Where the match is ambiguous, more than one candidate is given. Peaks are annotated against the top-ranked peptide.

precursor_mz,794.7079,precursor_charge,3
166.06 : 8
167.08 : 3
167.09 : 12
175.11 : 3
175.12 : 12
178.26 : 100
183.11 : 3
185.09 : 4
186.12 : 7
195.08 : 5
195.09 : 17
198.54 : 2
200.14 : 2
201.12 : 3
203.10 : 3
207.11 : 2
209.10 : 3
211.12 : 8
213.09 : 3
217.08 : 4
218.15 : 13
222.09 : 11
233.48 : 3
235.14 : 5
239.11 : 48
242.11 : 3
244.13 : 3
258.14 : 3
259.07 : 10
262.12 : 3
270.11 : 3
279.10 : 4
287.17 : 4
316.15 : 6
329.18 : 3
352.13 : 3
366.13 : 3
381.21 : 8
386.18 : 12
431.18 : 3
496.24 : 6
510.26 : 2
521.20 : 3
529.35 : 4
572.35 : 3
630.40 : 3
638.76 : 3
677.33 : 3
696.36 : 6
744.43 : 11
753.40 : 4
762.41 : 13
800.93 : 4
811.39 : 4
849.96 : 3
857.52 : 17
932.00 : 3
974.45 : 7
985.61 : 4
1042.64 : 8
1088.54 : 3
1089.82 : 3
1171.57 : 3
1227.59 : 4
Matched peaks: 218.15 (y2), 381.21 (y3), 496.24 (y4), 696.36 (y6), 811.39 (y7), 974.45 (y8), 239.11 (b2), 386.18 (b3), 200.14 (y2-H2O), 201.12 (y2-NH3), 1227.59 (y11-CH4SO), 211.12 (a2), 262.12 (int. FGG), 287.17 (int. GKT), 316.15 (int. DSL), 352.13 (int. FGM[+15.9949]), 366.13 (int. YDS), 431.18 (int. DSLD)
Possible sequences:
1. THFGGGKTTGFGM[+15.9949]IYDSLDYAK, probable
PTMs: oxidation on M13; Molecular formula: C107H156N26O34S; Calculated mass: 2381.0998 Da; Share of listed intensity explained: 30%; Cleavages seen: 8 of 21; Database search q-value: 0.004; Protein match: Small ribosomal subunit protein eS24 (RPS24, P62847); Location: 62-83; Protein's organism: Homo sapiens

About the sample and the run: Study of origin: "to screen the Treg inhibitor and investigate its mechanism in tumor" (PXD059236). The sample is from Homo sapiens. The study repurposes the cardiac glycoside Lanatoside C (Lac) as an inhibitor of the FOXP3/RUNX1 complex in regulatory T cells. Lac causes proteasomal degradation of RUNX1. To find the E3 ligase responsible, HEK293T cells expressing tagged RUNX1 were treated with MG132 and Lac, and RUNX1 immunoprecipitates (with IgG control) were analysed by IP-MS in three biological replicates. Sample details: strain: HEK293T expressing RUNX1-Clu-Myc; genotype: overexpression of RUNX1-Clu-Myc; treatment: MG132 then Lanatoside C; dose: MG132 5 µM; time: MG132 1 h, then Lanatoside C 6 h. Digestion: trypsin. Tandem mass spectra were obtained on Orbitrap Fusion Lumos by means of HCD fragmentation.